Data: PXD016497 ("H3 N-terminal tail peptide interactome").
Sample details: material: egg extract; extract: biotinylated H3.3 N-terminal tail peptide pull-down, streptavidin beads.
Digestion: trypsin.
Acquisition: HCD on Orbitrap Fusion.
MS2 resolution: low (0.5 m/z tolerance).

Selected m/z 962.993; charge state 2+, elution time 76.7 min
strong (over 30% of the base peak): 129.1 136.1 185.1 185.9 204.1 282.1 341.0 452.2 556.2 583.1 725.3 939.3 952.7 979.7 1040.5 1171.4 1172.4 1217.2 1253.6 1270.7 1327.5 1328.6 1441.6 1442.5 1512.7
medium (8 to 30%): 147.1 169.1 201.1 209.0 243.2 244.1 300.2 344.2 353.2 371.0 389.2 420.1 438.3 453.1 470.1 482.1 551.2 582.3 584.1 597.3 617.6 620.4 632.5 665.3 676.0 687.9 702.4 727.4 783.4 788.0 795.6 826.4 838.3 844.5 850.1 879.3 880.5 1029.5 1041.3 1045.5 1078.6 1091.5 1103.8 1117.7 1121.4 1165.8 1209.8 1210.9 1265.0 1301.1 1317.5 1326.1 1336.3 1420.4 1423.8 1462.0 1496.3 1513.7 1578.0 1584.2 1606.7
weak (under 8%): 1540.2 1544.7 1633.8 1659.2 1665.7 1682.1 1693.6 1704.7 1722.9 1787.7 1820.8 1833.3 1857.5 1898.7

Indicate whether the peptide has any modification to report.
No reportable modification.

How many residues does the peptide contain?
Its length is 18 residues.

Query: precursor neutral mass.
By the relation M = (m/z − 1.00728) × 2, M is 1923.971 Da.

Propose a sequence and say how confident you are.
LSVLANGVMTTIQDRYGS [0.99]

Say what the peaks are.
y4 482.1
y5 597.3
y6 725.3
y7 838.3
y8 939.3
y9 1040.5
y10 1171.4
y11 1270.7
y12 1327.5
y13 1441.6
y14 1512.7
b2 201.1
b3 300.2
b3-H2O 282.1
immonium Y 136.1
y9 13C 1041.3
y10 13C 1172.4
y13 13C 1442.5
y14 13C 1513.7

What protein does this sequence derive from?
ADP-ribosylation factor GTPase-activating protein 3 (XELAEV_18019735mg, A0A974HQB7), residues 515 to 532 (not unique: other genes encoding it, 1).

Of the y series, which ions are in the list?
y4, y5, y6, y7, y8, y9, y10, y11, y12, y13 and y14.

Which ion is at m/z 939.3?
m/z 939.3 is y8: the last 8 residues (TIQDRYGS), charge 1+.

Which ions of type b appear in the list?
b2 and b3.